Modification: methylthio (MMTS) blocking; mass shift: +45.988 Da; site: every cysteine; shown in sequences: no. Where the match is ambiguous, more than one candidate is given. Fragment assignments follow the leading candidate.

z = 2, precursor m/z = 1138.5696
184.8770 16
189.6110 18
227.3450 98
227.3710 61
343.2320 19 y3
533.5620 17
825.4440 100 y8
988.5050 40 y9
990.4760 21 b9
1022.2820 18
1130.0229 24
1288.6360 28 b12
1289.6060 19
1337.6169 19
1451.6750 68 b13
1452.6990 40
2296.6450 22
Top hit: DGTVLCELINALYPEGQAPVK
Confidence in the match: 60%
Precursor neutral mass: 2275.125 Da

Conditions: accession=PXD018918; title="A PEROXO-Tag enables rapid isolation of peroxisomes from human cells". Sample from Homo sapiens. The sample: strain: HEK293T; material: whole-cell lysate; extract: none (whole-cell digest); pool: Control-PEROXO and HA-PEROXO cells combined, high pH fractionated. The proteins were cleaved with trypsin. MS used: Q Exactive HF-X.